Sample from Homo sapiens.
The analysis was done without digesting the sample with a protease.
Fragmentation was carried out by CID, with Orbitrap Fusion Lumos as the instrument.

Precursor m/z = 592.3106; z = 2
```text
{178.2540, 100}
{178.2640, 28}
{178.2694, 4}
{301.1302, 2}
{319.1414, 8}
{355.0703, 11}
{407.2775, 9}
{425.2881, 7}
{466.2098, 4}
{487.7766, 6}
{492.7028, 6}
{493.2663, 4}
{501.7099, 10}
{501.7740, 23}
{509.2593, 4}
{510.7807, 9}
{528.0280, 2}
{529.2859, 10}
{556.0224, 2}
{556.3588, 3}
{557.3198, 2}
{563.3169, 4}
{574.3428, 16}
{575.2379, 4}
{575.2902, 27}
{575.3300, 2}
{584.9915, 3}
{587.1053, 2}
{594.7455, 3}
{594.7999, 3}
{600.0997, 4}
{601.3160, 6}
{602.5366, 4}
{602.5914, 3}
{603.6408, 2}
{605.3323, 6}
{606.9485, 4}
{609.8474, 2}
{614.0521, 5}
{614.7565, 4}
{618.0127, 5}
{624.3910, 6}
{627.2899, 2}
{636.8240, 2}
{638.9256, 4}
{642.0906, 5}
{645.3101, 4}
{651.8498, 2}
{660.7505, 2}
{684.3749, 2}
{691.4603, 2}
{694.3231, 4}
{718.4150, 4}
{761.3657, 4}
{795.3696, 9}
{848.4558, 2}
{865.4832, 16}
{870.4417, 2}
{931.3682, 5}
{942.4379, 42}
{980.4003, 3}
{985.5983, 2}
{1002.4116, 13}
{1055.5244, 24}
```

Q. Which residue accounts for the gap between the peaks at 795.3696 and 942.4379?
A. They sit 147.0683 apart, and that matches phenylalanine (F) (residue mass 147.0684).

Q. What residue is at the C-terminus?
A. Tyrosine, symbol Y.

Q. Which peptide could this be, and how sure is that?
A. KIFTDIFHY (prob. 99%)

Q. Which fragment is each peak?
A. {"y2-H2O": 301.1302, "y2": 319.1414, "y3": 466.2098, "b8-NH3(2+)": 493.2663, "b8(2+)": 501.7740, "b5": 605.3323, "y5": 694.3231, "b6": 718.4150, "y6": 795.3696, "b7-NH3": 848.4558, "b7": 865.4832, "y7": 942.4379, "y8": 1055.5244}

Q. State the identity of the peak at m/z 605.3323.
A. The ion at m/z 605.3323 is b5, corresponding to the first 5 residues (KIFTD), charge 1+.